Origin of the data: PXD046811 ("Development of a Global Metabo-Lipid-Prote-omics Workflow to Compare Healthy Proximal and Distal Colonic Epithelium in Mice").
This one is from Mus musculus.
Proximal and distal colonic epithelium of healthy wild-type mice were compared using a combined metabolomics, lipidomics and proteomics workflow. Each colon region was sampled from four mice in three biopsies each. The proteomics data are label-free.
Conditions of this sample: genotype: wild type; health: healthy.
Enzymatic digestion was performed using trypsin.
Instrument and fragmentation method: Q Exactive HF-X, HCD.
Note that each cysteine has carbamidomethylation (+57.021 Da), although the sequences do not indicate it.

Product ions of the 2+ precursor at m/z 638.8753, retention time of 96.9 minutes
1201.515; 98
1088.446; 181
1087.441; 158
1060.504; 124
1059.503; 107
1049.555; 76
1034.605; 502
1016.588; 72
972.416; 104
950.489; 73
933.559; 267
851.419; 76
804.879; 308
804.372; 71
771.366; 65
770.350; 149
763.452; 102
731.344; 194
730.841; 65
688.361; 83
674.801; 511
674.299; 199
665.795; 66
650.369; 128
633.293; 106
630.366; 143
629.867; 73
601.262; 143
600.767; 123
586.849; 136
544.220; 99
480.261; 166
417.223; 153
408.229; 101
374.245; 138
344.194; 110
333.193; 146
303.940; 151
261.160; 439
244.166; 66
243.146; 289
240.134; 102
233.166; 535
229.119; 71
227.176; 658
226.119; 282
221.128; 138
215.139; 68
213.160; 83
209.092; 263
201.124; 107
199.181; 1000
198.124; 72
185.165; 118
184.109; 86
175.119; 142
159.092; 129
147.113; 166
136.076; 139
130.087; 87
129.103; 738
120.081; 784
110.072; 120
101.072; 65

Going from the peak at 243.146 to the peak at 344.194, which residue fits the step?
Observed 101.048, residue mass 101.048, matched to threonine (T).

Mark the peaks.
147.113 = y1; 333.193 = y2; 480.261 = y3; 650.369 = y5; 763.452 = y6; 933.559 = y8; 1034.605 = y9; 243.146 = b2; 344.194 = b3; 129.103 = y1-18; 130.087 = y1-17; 1016.588 = y9-18; 226.119 = b2-17; 629.867 = precursor-18^2+; 630.366 = precursor-17^2+; 120.081 = Imm-F; 159.092 = Imm-W

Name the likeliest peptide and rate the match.
NKTGLLGIFWK 0.99

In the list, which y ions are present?
y1, y2, y3, y5, y6, y8 and y9.

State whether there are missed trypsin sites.
Yes; the enzyme missed 1, after K2.

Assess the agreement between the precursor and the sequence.
Theoretical m/z = 638.8742, thus error = +1.6 ppm.